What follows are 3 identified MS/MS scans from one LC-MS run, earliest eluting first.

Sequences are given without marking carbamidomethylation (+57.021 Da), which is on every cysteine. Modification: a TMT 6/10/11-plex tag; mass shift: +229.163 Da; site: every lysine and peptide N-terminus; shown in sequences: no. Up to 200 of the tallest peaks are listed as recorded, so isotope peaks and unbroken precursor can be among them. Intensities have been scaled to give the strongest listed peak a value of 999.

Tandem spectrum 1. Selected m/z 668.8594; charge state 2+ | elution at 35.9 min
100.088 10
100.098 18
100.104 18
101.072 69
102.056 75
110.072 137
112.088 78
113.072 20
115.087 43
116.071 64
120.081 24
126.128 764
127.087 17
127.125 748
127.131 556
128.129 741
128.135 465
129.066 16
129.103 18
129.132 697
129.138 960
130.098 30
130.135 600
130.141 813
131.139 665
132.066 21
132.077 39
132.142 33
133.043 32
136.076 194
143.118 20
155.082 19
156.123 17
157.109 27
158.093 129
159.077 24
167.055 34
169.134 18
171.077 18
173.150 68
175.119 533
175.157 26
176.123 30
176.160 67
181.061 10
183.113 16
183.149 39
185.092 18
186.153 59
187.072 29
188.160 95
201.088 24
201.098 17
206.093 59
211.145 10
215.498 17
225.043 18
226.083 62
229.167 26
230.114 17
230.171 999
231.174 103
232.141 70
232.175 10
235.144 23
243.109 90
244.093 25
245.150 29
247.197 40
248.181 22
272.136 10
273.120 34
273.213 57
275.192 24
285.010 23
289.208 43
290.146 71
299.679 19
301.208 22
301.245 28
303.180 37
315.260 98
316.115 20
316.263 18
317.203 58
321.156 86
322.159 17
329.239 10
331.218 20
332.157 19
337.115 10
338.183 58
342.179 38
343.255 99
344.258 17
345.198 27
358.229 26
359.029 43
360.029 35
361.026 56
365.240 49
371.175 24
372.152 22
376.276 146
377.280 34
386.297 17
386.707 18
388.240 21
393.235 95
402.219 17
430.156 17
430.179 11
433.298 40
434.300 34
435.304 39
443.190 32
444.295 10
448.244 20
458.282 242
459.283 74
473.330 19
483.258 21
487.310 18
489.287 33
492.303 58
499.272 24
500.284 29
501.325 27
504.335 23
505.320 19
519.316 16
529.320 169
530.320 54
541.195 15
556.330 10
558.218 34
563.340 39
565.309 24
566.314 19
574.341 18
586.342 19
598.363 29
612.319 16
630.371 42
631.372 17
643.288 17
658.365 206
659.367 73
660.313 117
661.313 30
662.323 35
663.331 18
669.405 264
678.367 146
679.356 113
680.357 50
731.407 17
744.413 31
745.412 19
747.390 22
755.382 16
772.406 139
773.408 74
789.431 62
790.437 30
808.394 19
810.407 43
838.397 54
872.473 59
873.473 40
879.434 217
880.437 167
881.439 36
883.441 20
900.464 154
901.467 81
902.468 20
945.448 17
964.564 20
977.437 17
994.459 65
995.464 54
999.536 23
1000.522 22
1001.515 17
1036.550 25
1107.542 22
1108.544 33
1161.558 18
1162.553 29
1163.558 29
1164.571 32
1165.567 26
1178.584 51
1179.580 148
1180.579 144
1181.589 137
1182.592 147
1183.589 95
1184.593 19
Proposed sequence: LDAENQVYR (99%)
Mass error: +4.2 ppm
Matched intensity: 70%
Cleavages seen: 8 of 8
Peaks accounted for:
tag ion: 230.17
reporter: 129.14
reporter: 130.14
reporter: 126.13
reporter: 127.13
reporter: 128.13
reporter: 129.13
reporter: 131.14
reporter: 130.14
reporter: 127.13
y1+: 175.12
reporter: 128.14
b2+: 458.28
y7+: 879.43
b4+: 658.37
immonium Y: 136.08
b3+: 529.32
y7+ M+1: 880.44
b6+: 900.46
b5+: 772.41
y1-NH3+: 158.09
y5+: 679.36
tag ion M+1: 231.17
b1+: 343.26
a1+: 315.26
y2-NH3+: 321.16
b6+ M+1: 901.47
immonium R-NH3: 112.09
immonium E: 102.06
b2+ M+1: 459.28
b5+ M+1: 773.41
b4+ M+1: 659.37
immonium Q: 101.07
y8+: 994.46
a6+: 872.47
y2+: 338.18
b3+ M+1: 530.32
y8+ M+1: 995.46
y5+ M+1: 680.36
a4+: 630.37
a6+ M+1: 873.47
internal NQV: 342.18
y7+ M+2: 881.44
y5-NH3+: 662.32
reporter M+1: 132.14
internal AENQ: 443.19
a5+: 744.41
y1+ M+1: 176.12
y1-H2O+: 157.11
a3+: 501.33
y4+: 565.31
b7+: 999.54
internal ENQ: 372.15
b6+ M+2: 902.47
b6-NH3+: 883.44
internal DAE: 316.12
y6+: 808.39
a5+ M+1: 745.41
a1+ M+1: 316.26
y5-NH3+ M+1: 663.33
b1+ M+1: 344.26
y2-NH3+ M+1: 322.16
a4+ M+1: 631.37
internal DAEN: 430.16
y8-NH3+: 977.44
b5-NH3+: 755.38
tag ion M+2: 232.18

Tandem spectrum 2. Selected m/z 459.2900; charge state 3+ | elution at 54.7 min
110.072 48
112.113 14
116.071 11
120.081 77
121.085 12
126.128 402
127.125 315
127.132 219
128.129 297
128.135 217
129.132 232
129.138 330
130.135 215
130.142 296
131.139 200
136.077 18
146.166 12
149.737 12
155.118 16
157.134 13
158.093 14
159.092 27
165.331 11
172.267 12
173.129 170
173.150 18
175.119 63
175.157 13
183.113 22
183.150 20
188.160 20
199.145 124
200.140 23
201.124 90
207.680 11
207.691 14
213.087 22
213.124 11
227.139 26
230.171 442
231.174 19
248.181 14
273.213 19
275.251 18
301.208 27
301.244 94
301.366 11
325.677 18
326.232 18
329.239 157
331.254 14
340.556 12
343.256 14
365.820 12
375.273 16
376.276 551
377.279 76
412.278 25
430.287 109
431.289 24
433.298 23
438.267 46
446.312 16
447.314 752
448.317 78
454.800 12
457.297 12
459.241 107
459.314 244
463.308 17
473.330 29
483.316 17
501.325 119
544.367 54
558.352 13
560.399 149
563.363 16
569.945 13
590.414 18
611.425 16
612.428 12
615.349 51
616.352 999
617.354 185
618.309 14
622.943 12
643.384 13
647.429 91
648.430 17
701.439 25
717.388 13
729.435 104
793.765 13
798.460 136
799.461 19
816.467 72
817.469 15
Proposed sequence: VTADISLAK (85%); else VTADLSLAK (15%)
The I/L forms fit the peaks equally well.
Mass error: -0.5 ppm
Matched intensity: 82%
Cleavages seen: 8 of 8
Peaks accounted for, taking the likeliest candidate:
b4+: 616.35
y2+: 447.31
y1+: 376.28
tag ion: 230.17
reporter: 126.13
reporter: 129.14
reporter: 127.13
reporter: 128.13
reporter: 130.14
reporter: 129.13
reporter: 127.13
reporter: 128.14
reporter: 130.14
reporter: 131.14
b4+ M+1: 617.35
internal IS-CO: 173.13
b1+: 329.24
y3+: 560.40
b6-H2O+: 798.46
b3+: 501.33
b2+: 430.29
b5+: 729.44
a1+: 301.24
y4+: 647.43
internal IS: 201.12
y2+ M+1: 448.32
y1+ M+1: 377.28
b6+: 816.47
a3+: 473.33
a5+: 701.44
b2-H2O+: 412.28
b2+ M+1: 431.29
internal IS-H2O: 183.11
b6-H2O+ M+1: 799.46
tag ion M+1: 231.17
y4+ M+1: 648.43
b3-H2O+: 483.32
b6+ M+1: 817.47

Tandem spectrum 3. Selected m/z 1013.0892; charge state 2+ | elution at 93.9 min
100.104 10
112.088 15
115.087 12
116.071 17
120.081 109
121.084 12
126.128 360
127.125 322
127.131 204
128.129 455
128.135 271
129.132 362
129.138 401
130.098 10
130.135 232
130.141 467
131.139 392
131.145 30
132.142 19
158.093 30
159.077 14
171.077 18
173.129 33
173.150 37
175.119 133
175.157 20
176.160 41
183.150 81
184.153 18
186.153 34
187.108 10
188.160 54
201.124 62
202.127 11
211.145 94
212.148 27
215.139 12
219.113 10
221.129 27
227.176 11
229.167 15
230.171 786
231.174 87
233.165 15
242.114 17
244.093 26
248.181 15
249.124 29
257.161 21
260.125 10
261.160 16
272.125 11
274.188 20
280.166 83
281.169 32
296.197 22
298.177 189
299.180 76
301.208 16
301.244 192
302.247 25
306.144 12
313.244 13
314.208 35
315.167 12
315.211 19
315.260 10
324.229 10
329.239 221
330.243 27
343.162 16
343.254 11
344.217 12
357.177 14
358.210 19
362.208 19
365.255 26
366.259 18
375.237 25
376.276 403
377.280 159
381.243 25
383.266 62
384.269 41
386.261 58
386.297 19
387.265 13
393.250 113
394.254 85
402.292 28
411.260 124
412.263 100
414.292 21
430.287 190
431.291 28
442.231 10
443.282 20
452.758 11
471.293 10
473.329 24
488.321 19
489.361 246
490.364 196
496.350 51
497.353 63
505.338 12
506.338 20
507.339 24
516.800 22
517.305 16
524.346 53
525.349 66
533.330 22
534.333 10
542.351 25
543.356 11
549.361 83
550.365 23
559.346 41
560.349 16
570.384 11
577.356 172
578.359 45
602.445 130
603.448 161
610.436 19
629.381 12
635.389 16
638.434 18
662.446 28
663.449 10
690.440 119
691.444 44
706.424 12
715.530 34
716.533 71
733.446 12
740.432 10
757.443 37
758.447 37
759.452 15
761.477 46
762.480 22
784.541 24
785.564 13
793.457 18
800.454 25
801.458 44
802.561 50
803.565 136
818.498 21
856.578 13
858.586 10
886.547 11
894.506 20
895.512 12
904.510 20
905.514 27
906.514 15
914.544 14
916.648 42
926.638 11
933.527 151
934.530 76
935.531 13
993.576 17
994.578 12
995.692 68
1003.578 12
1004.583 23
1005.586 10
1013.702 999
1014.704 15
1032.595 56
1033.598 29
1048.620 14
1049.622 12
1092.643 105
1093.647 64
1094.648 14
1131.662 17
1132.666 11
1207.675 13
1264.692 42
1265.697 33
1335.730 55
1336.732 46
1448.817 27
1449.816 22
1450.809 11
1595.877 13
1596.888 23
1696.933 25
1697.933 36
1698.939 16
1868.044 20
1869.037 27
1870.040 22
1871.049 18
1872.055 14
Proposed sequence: VTFLAGDVVTSAFLTVR (99%)
Mass error: +6.4 ppm
Matched intensity: 56%
Cleavages seen: 16 of 16
Peaks accounted for:
tag ion: 230.17
reporter: 130.14
reporter: 128.13
reporter: 129.14
reporter: 131.14
reporter: 129.13
reporter: 126.13
reporter: 127.13
reporter: 128.14
reporter: 130.14
b1+: 329.24
reporter: 127.13
a1+: 301.24
b2+: 430.29
b3+: 577.36
b7+: 933.53
y1+: 175.12
b4+: 690.44
immonium F: 120.08
y10+: 1092.64
tag ion M+1: 231.17
a3+: 549.36
b7+ M+1: 934.53
y10+ M+1: 1093.65
b8+: 1032.60
y13+: 1335.73
b5+: 761.48
y13+ M+1: 1336.73
b3+ M+1: 578.36
b4+ M+1: 691.44
y12+: 1264.69
b3-H2O+: 559.35
y16+ M+1: 1697.93
internal LTV: 314.21
y12+ M+1: 1265.70
reporter: 131.15
y1-NH3+: 158.09
b8+ M+1: 1033.60
b2+ M+1: 431.29
a4+: 662.45
a2+: 402.29
b1+ M+1: 330.24
y14+: 1448.82
internal AGD: 244.09
y3+: 375.24
a1+ M+1: 302.25
y16+: 1696.93
a3+ M+1: 550.37
y15+ M+1: 1596.89
b5+ M+1: 762.48
y14+ M+1: 1449.82
internal LTV-H2O: 296.20
b6+: 818.50
y2-NH3+: 257.16
y8+: 894.51
y2+: 274.19
reporter M+1: 132.14
y3-NH3+: 358.21
y4+: 488.32
internal TFL: 362.21
y7+: 793.46
y9+: 993.58
b9+: 1131.66
internal TSA-H2O: 242.11
y16+ M+2: 1698.94
b3-H2O+ M+1: 560.35
internal AGDV: 343.16
y5+: 635.39
immonium R-NH3: 112.09
y10+ M+2: 1094.65
internal LAGD: 357.18
y11+: 1207.68
b7+ M+2: 935.53
y15+: 1595.88
internal SAF: 306.14
y8+ M+1: 895.51
y6+: 706.42
immonium F M+1: 121.08
y9+ M+1: 994.58
b9+ M+1: 1132.67
y14+ M+2: 1450.81
internal GDV: 272.13
a4+ M+1: 663.45
internal TSA: 260.13
y4-NH3+: 471.29

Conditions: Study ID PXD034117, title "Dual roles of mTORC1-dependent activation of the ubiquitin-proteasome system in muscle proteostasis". The sample analysed here came from Mus musculus. Sample details: material: skeletal muscle. Digest: trypsin. Spectra were acquired on Q Exactive HF.